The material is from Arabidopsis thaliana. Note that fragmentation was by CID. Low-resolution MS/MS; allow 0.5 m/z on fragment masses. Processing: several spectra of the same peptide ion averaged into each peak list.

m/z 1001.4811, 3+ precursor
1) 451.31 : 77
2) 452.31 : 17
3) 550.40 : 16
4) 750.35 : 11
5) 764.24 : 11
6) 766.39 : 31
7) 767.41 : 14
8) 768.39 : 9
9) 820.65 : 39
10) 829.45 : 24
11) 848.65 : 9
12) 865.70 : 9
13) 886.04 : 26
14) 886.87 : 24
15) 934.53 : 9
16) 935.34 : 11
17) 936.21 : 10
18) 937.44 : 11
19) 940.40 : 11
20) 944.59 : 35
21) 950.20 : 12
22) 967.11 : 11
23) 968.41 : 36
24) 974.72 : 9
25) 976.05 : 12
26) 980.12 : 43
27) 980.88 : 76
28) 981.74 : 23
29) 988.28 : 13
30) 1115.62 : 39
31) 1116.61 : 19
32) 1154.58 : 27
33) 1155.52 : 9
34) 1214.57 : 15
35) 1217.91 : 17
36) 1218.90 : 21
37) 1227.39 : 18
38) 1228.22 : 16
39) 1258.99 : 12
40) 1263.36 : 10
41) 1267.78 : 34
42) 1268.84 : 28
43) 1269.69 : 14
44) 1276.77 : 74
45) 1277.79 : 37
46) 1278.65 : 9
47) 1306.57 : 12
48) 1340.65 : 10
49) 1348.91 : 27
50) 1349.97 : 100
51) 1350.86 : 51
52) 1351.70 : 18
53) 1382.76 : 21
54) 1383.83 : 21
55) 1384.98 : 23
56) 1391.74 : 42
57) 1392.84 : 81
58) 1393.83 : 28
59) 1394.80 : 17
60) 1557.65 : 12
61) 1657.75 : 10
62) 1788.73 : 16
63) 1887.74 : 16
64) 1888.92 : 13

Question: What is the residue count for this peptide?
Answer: 22 residues long.

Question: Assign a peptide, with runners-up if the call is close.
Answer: (+304.21)-C(+57.02)SDVSSTIDSSLTMVM(+15.99)GDDMVK(+304.21) 0.95

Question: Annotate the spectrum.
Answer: 451.31 (y1), 550.40 (y2), 968.41 (y6), 1115.62 (y7), 1214.57 (y8), 766.39 (b4), 940.40 (b6), 1154.58 (b8), 1657.75 (b13), 829.45 (b13++), 1788.73 (b14), 944.59 (b15++), 1227.39 (b20++), 1276.77 (b21++), 820.65 (b13-H2O++), 886.04 (b14-H2O++), 1267.78 (b21-H2O++), 452.31 (y1 iso1), 767.41 (b4 iso1), 1116.61 (y7 iso1), 1155.52 (b8 iso1)

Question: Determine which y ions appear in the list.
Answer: y1, y2, y6, y7 and y8.

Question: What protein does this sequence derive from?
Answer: Glyceraldehyde-3-phosphate dehydrogenase GAPA2, chloroplastic (GAPA2, Q9LPW0), residues 351 to 372.

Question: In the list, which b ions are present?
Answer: b4, b6, b8, b13, b14, b15, b20 and b21.